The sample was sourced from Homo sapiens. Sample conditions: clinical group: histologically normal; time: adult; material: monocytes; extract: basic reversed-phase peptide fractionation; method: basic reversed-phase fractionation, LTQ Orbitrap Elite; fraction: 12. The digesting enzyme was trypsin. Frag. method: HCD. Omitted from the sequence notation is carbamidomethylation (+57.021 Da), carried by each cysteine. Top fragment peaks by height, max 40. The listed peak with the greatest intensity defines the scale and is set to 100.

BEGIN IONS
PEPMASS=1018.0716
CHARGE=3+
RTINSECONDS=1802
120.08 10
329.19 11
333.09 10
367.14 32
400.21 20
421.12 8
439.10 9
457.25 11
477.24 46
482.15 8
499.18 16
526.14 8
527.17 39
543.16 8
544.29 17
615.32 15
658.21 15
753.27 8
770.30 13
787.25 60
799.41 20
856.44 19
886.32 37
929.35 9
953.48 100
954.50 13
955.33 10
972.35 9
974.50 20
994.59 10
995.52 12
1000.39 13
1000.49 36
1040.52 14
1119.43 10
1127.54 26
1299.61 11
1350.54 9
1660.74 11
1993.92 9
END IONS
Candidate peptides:
1. (+43.01)-HCDSINSDFGSESGGCGDSSPGPSASQGPR: probable
Monoisotopic mass: 3051.1955 Da
Explained intensity: 51%
Organism: Homo sapiens
Order not shown by the fragments: H1-S4, I5-N6, S7-D8, G10-C16, G17-D18, P23-S24, G28-R30
Assignments: 953.48 is y10, 477.24 is y10^2, 1127.54 is y12, 799.41 is y8, 400.21 is y8^2, 856.44 is y9, 544.29 is y5, 615.32 is y6, 1040.52 is y11, 770.30 is b6, 1299.61 is y14, 329.19 is y3, 457.25 is y4, 120.08 is Imm-F, 1119.43 is b9, 955.33 is b8-17, 333.09 is internal-CGD, 972.35 is b8, 753.27 is b6-17, 543.16 is b4